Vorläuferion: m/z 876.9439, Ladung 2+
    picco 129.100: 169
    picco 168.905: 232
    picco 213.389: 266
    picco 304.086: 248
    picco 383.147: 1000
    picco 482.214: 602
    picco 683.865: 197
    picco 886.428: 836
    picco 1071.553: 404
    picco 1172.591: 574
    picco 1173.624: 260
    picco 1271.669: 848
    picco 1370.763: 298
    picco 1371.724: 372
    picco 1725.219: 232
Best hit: NMHVVTGKPVGAGGSEGR
Conf.: 90%
Elemental formula: C72H121N25O24S
Calculated monoisotopic mass: 1751.8737 Da
Share of listed intensity explained: 74%
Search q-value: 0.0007
Observed mass: 1751.873 Da
Order taken from the database: N1-H3, G7-K8, P9-R18
Fragment annotation: b3 at 383.15 | y14 at 1271.67 | y10 at 886.43 | b4 at 482.21 | y13 at 1172.59 | y12 at 1071.55 | y15 at 1370.76 | b12-H2O at 1173.62

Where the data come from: Taxonomy: Maribacter sp. MAR_2009_72. Experimental condition: strain: MAR_2009_72 (DSM 29384); material: cells; medium: HaHa_100V with 0.3 g/L casamino acids; treatment: galactose; dose: 2 g/L; time: harvest at OD600 0.25. Proteins were cut into peptides with trypsin. Instrument: Q Exactive HF (fragmentation by HCD).